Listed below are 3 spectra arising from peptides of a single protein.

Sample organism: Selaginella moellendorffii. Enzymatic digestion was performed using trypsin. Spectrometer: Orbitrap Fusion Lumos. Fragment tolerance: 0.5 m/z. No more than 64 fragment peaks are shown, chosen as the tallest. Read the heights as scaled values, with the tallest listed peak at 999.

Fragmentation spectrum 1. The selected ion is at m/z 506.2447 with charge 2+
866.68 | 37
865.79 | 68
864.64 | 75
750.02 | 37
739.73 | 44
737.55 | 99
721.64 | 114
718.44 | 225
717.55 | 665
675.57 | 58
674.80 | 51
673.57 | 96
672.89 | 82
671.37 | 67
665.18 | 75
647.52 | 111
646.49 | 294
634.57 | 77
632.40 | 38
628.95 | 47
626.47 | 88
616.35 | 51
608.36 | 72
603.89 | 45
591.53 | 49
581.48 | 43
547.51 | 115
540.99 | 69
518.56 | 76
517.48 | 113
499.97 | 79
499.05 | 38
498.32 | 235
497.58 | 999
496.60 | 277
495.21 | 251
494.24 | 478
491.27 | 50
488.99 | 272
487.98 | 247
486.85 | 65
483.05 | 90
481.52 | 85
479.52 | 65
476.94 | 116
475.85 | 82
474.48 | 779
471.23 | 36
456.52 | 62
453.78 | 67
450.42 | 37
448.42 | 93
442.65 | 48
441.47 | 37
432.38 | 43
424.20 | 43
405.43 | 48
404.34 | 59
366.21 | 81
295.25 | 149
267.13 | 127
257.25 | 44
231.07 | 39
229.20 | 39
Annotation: 404.34 y3; 517.48 y4; 646.49 y5; 717.55 y6; 864.64 y7; 295.25 b2; 366.21 b3; 608.36 b5; 737.55 b6; 267.13 a2; 497.58 prec-H2O++; 647.52 y5 isotope; 718.44 y6 isotope
Call: M[Oxidation]FAELEQK
Chance of being right: 99%
Alternative assignments: n/a

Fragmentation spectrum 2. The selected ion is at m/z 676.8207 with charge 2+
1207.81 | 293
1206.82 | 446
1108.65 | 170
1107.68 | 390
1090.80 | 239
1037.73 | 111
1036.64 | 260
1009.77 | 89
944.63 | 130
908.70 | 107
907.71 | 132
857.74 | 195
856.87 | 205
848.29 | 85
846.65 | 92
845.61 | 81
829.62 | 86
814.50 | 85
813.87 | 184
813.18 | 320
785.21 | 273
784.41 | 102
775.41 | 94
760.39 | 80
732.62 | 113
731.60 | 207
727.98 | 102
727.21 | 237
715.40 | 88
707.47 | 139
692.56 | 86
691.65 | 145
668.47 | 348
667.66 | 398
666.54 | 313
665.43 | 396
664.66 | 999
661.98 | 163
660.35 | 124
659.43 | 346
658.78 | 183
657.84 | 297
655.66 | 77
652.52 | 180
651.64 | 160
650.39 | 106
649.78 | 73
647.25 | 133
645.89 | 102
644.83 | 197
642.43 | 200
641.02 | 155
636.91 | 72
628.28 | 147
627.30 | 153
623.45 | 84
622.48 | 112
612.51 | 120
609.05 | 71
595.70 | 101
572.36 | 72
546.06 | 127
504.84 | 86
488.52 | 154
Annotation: 731.60 y6; 846.65 y7; 488.52 y8++; 1090.80 y9; 622.48 b5; 907.71 b7; 1036.64 b8; 1107.68 b9; 1206.82 b10; 829.62 y7-NH3; 667.66 prec-H2O++; 732.62 y6 isotope; 1037.73 b8 isotope; 1108.65 b9 isotope; 1207.81 b10 isotope
Call: YVDEDREEAVK
Chance of being right: 99%
Alternative assignments: n/a

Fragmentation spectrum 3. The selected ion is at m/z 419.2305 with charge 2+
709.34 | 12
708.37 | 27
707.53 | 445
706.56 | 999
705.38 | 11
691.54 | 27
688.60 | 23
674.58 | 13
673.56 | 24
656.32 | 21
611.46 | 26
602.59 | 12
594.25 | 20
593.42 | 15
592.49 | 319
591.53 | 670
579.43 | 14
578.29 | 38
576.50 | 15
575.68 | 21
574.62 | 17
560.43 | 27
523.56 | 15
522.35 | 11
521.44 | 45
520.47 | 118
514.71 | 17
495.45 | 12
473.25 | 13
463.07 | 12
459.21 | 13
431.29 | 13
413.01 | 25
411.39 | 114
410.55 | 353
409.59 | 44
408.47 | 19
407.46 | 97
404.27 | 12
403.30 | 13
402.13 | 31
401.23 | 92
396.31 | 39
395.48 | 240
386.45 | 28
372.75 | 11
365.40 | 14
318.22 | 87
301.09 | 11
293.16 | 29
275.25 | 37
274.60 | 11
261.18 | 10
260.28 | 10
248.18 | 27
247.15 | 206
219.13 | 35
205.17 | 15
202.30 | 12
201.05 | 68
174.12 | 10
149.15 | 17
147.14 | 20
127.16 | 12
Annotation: 147.14 y1; 407.46 y3; 520.47 y4; 591.53 y5; 706.56 y6; 247.15 b2; 318.22 b3; 578.29 b5; 691.54 b6; 688.60 y6-H2O; 560.43 b5-H2O; 673.56 b6-H2O; 219.13 a2; 410.55 prec-H2O++; 408.47 y3 isotope; 521.44 y4 isotope; 579.43 b5 isotope; 592.49 y5 isotope; 674.58 b6-H2O isotope; 707.53 y6 isotope
Call: MDALFIK
Chance of being right: 99%
Alternative assignments: n/a

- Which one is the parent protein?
  Uncharacterized protein (SELMODRAFT_233415, D8S8T4).

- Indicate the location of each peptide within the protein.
  MDALFIK (61-67), YVDEDREEAVK (101-111), MFAELEQK (112-119).

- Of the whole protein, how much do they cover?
  Of the 188 residues in the protein, the peptides cover 26, or 14%.